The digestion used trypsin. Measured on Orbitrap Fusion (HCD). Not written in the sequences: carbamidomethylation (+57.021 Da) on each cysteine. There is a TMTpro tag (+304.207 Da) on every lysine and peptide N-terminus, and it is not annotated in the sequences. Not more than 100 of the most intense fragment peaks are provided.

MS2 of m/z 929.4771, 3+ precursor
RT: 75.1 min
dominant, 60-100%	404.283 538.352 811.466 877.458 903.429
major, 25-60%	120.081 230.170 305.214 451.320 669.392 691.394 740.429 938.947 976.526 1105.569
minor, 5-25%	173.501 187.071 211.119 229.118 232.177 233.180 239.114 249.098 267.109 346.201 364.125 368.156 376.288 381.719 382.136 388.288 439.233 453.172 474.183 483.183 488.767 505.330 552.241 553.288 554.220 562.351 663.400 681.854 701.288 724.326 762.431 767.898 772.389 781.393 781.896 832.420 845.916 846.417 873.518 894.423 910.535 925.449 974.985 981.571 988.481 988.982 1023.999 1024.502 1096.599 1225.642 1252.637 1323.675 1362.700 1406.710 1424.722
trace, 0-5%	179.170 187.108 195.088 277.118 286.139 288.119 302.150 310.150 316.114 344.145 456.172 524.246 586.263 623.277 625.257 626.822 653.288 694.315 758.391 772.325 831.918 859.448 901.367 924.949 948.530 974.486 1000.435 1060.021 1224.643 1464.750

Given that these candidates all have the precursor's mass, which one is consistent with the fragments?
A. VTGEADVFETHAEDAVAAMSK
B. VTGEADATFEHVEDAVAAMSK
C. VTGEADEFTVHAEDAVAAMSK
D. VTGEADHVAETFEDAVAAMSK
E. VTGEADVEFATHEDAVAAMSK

Answer E: VTGEADVEFATHEDAVAAMSK.

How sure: near certain
Marked peaks: 120.081 is F immonium; 187.071 is internal GE; 211.119 is internal TH-CO; 229.118 is internal VE; 239.114 is internal TH; 249.098 is internal HE-H2O; 267.109 is internal HE; 277.118 is internal EF; 286.139 is internal ADV; 288.119 is internal TGE; 305.214 is tag ion; 310.150 is internal ATH; 316.114 is internal EAD; 344.145 is internal DVE; 364.125 is internal HED-H2O; 368.156 is internal THE; 376.288 is a1; 382.136 is internal HED; 404.283 is b1; 451.320 is y1; 453.172 is internal HEDA; 483.183 is internal THED; 505.330 is b2; 538.352 is y2; 562.351 is b3; 663.400 is a4; 669.392 is y3; 681.854 is y10++; 691.394 is b4; 740.429 is y4; 762.431 is b5; 767.898 is y12++; 772.389 is b12-H2O++; 781.393 is b12++; 781.896 is b12++ M+1; 811.466 is y5; 832.420 is y13-H2O++; 845.916 is b13++; 846.417 is b13++ M+1; 859.448 is b6-H2O; 877.458 is b6; 894.423 is b14-H2O++; 903.429 is b14++; 910.535 is y6; 938.947 is b15++; 948.530 is a7; 976.526 is b7; 981.571 is y7; 988.481 is b16++; 988.982 is b16++ M+1; 1023.999 is b17++; 1024.502 is b17++ M+1; 1096.599 is y8; 1105.569 is b8; 1224.643 is a9; 1225.642 is y9; 1252.637 is b9; 1323.675 is b10; 1362.700 is y10; 1406.710 is b11-H2O; 1424.722 is b11